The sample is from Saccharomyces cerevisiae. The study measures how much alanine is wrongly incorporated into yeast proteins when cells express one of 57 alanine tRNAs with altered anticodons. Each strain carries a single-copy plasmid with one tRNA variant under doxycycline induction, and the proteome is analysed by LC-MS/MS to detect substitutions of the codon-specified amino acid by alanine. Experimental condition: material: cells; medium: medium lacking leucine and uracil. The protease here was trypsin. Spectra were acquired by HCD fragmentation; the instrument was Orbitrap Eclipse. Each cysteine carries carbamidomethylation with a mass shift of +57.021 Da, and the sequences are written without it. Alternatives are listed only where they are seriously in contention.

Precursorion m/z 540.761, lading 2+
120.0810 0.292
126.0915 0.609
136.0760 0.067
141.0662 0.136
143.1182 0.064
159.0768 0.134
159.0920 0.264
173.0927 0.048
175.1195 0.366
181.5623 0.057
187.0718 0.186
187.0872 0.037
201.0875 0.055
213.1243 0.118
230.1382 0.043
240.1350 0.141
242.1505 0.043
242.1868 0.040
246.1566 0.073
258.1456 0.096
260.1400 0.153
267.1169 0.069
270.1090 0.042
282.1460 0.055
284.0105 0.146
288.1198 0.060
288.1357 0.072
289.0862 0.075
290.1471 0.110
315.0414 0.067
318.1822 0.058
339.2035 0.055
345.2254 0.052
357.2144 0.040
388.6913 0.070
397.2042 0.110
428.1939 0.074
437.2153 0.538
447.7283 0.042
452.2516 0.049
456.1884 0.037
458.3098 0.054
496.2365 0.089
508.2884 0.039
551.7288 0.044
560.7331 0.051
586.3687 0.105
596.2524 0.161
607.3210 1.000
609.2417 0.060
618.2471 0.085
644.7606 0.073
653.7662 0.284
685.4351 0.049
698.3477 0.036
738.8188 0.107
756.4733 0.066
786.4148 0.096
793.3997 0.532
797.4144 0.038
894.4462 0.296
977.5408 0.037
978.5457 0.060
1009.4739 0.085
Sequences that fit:
1) ADTWK[+42.0106]FDR, secure, 99%
PTMs: acetylation on K5
Formula: C49H69N13O15
Theoretical neutral mass: 1079.5036 Da
Share of listed intensity explained: 63%
Bonds covered: 7 of 7
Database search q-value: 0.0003
Species: Saccharomyces cerevisiae
Observed mass: 1079.507 Da
Peak identities:
120.0810 immonium F
126.0915 immonium K(ac)-NH3
143.1182 immonium K(ac)
159.0768 a2
159.0920 immonium W
175.1195 y1
187.0718 b2
260.1400 TW-CO internal
270.1090 b3-H2O
288.1198 b3
288.1357 TW internal
290.1471 y2
318.1822 K[+42.0106]F internal
388.6913 y5-NH3 2+
397.2042 y5 2+
437.2153 y3
447.7283 y6 2+
456.1884 b4-H2O
496.2365 y7-H2O 2+
607.3210 y4
793.3997 y5
894.4462 y6
1009.4739 y7